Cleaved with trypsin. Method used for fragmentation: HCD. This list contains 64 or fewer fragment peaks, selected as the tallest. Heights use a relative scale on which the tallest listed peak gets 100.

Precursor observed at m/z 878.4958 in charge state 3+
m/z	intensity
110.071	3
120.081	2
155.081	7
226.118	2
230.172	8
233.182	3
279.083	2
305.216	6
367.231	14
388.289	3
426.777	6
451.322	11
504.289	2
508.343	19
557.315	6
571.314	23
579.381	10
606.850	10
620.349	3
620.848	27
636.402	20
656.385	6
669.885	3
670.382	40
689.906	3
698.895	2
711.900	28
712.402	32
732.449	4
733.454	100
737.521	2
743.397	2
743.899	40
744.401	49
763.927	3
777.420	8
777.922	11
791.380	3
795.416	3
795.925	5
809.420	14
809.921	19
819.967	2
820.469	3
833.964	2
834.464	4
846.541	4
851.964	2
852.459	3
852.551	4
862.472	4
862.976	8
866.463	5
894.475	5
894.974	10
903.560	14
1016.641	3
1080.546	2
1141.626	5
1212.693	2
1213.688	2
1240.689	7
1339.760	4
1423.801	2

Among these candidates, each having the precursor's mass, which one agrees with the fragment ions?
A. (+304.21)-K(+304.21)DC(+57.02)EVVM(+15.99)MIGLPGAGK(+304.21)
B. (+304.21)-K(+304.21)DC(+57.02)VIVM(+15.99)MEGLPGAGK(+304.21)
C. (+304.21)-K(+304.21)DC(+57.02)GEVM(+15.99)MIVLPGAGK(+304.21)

Candidate A. The b and y ion matches total 21 for A, 12 for B and 11 for C.

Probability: 0.95
What each peak is:
y(1): 451.32
y(2): 508.34
y(3): 579.38
y(4): 636.40
y(5): 733.45
y(5) 2+: 367.23
y(6): 846.54
y(7): 903.56
y(8): 1016.64
b(1): 737.52
b(2): 852.55
b(2) 2+: 426.78
b(4): 1141.63
b(4) 2+: 571.31
b(5): 1240.69
b(5) 2+: 620.85
b(6): 1339.76
b(6) 2+: 670.38
b(7) 2+: 743.90
b(8) 2+: 809.42
b(10) 2+: 894.48
a(5): 1212.69
PG internal: 155.08
PGA internal: 226.12
M(+15.99)M internal: 279.08
tag ion: 305.22
b(7) 2+ isotope: 744.40
b(8) 2+ isotope: 809.92
b(10) 2+ isotope: 894.97
a(5) isotope: 1213.69